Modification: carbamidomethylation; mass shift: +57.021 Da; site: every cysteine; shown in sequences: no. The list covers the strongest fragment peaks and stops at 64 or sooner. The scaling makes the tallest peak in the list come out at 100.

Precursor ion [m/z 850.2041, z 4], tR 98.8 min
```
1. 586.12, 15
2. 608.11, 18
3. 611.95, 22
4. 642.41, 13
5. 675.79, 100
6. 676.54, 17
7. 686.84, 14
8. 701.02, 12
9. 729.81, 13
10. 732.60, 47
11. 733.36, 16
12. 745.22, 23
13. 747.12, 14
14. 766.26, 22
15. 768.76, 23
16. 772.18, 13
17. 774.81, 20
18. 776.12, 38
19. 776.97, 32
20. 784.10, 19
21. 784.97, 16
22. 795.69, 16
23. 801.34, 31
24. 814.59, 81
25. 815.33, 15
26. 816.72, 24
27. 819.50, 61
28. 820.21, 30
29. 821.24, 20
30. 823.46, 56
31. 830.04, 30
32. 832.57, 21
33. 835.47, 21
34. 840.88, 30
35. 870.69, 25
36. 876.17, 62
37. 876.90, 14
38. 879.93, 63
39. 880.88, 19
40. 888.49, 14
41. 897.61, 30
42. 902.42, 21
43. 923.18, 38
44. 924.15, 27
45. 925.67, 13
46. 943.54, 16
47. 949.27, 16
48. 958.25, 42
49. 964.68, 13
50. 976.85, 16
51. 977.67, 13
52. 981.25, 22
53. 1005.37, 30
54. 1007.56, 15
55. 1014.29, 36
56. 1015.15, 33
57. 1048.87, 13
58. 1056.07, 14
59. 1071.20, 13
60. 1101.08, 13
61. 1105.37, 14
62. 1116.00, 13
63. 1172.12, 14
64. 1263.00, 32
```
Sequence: WGIVSAGLIAN(deam)DFTTVLSSLPSSEHQVVAVAAR via the M+1 peak (prob. 85%); else WGIVSAGLIANDFTTVLSSLPSSEHQ(deam)VVAVAAR via the M+1 peak (prob. 5%)
Modified residues: deamidation on N11
Chemical formula: C152H242N40O48
Theoretical neutral mass: 3395.7725 Da
Matched intensity: 18%
Bond coverage: 8 of 32
Order taken from the database: W1-I3, V4-I9, A10-T15, L20-S22, S23-R33
Marked peaks under the best match: y17++ = 876.17 | y16++ = 819.50 | y14++ = 732.60 | y15++ = 776.12 | y30+++ = 1014.29 | b9 = 897.61 | b22++ = 1116.00 | y18++ = 925.67

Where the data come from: Protease for the digest: trypsin. The data were collected using CID fragmentation. The fragment scans are low resolution (about ±0.5 m/z).